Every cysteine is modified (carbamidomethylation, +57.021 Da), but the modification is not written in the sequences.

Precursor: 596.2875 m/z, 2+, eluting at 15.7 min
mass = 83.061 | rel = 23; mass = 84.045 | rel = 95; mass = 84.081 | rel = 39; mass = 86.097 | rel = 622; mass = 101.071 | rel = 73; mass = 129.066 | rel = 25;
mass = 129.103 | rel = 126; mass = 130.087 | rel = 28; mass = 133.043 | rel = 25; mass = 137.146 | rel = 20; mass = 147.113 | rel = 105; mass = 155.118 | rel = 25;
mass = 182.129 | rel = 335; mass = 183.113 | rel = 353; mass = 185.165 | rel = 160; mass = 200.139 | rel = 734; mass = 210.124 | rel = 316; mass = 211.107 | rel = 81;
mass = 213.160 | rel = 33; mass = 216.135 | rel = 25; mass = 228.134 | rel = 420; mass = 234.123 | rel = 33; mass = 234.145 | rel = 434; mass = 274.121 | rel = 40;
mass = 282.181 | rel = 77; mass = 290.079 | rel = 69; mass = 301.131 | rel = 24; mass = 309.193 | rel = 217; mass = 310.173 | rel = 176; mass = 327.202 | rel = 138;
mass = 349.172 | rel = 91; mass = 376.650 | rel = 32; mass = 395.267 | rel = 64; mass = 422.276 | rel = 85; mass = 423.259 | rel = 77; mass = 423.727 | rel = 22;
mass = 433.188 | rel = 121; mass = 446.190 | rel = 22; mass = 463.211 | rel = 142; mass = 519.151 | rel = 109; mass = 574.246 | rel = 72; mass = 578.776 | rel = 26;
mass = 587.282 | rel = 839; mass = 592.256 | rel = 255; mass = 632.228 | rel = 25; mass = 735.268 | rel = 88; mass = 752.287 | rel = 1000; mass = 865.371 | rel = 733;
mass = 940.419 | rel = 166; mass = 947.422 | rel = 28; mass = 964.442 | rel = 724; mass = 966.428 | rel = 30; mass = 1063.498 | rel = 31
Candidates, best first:
  QVVICENDSK, 0.99
Elemental formula: C48H82N14O19S | Calculated monoisotopic mass: 1190.5601 Da | Precursor mass error: +0.3 ppm | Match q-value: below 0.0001 | Protein match: SUEL-type lectin domain-containing protein (NEZAVI_LOCUS10543, A0A9P0HGU7) | Protein positions: 164-173 | Organism: Nezara viridula | Neutral mass: 1190.560 Da
Annotation:
ion	m/z
imm(E-H2O)	84.045
imm(K-NH3)	84.081
imm(L/I)	86.097
a1	101.071
y1-H2O	129.103
y1-NH3	130.087
imm(C(cam))	133.043
y1	147.113
int. VI-CO	185.165
a2	200.139
b2-H2O	210.124
b2-NH3	211.107
int. VI	213.160
y2-H2O	216.135
b2	228.134
y2	234.145
int. IC	274.121
int. CE	290.079
b3-H2O	309.193
b3-NH3	310.173
b3	327.202
y3	349.172
y6 2+	376.650
b4-H2O	422.276
b4-NH3	423.259
y7 2+	433.188
y4-NH3	446.190
y4	463.211
int. CEND	519.151
y5-H2O	574.246
precursor-H2O 2+	587.282
y5	592.256
y6-NH3	735.268
y6	752.287
y7	865.371
b8-H2O	940.419
y8-NH3	947.422
y8	964.442

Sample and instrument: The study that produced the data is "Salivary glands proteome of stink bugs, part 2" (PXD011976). Sampled organism(s): Nezara viridula. Salivary glands from four mature females dissected, crushed and sonicated in extraction buffer; reduced, alkylated, cleaned up with a 2D Clean-Up Kit, digested in solution with trypsin; LC-MS/MS on Q Exactive Plus, positive ion mode. Recorded for this sample: material: salivary glands; sex and stage: mature female; extract: soluble protein extract, trypsin digest. The protease here was trypsin. Recorded on Q Exactive Plus.